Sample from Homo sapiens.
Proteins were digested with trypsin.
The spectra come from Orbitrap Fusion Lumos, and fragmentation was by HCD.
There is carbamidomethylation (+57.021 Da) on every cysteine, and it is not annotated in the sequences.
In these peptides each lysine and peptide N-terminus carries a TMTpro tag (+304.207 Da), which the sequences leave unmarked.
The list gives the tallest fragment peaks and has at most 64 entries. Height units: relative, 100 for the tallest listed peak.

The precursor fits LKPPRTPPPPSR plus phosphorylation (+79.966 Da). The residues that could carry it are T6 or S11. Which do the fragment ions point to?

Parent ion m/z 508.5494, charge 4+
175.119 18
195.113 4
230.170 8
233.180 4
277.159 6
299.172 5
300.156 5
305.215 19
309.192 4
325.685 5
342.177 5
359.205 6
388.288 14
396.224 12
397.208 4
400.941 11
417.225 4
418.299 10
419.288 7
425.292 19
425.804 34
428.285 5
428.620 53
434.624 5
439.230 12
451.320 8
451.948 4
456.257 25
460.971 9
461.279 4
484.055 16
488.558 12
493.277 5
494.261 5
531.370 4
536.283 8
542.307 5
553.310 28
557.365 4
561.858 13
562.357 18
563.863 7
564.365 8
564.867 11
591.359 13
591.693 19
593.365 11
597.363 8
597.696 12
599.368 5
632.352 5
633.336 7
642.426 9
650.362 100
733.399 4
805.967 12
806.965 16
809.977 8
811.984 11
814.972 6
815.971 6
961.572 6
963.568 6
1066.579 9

T6 is the site: LKPPRT(+79.97)PPPPSR. Localization to T6 is in line with y4 at 456.257, y5 at 553.310 and y6 at 650.362; localization to S11 is not.

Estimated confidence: very strong
Peak annotations:
y1 +R	175.119
y3 +PS	359.205
y4 +P	456.257
y5 +P	553.310
y5(2+)	277.159
y6 +P	650.362
y6(2+)	325.685
b1 +L	418.299
b2(2+) +K	425.804
b5(3+) +PPR	400.941
b6(3+) +T(+79.97)	461.279
y3-NH3	342.177
y4-NH3	439.230
y5-NH3	536.283
y6-H2O	632.352
y6-NH3	633.336
y7-H3PO4	733.399
y10-H3PO4(2+)	542.307
b6-H3PO4(2+)	642.426
prec-H3PO4(4+)	484.055
int(PP)	195.113
cleaved tag	305.215